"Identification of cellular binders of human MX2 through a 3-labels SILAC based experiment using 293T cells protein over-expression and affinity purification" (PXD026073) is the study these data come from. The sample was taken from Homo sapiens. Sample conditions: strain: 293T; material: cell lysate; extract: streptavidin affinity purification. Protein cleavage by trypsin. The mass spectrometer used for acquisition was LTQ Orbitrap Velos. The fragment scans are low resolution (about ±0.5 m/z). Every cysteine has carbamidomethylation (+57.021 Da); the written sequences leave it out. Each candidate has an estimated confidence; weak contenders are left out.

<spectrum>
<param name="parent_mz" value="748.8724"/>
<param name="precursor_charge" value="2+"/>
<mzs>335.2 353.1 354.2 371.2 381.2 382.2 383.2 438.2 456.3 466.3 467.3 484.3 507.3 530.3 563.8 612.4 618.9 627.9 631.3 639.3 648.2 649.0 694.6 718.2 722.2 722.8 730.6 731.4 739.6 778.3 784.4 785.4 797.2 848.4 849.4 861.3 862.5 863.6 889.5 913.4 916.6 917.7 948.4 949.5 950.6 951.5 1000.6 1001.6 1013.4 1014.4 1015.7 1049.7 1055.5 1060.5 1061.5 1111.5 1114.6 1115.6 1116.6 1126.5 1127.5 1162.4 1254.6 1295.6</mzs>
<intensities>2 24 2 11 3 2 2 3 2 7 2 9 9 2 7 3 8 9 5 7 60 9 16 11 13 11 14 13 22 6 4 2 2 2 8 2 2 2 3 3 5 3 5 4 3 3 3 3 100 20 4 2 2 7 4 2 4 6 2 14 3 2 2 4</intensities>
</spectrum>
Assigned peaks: {"y3 +TSK": 335.2, "y9": 1013.4, "y9++": 507.3, "y10 +L": 1126.5, "y10++": 563.8, "y11++ +Q": 627.9, "b3 +ELQ": 371.2, "b4 +L": 484.3, "y11-H2O++": 618.9, "b3-H2O": 353.1, "b4-H2O": 466.3, "y9 isotope": 1014.4, "y10 isotope": 1127.5}
Possible peptides:
#1 ELQLPSM(+15.99)SM(+15.99)LTSK, confident, 99%
Chemical formula: C62H109N15O23S2; Theoretical neutral mass: 1495.7262 Da; Intensity explained: 42%; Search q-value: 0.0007; Order not shown by the fragments: E1-L2, P5-L10, T11-K13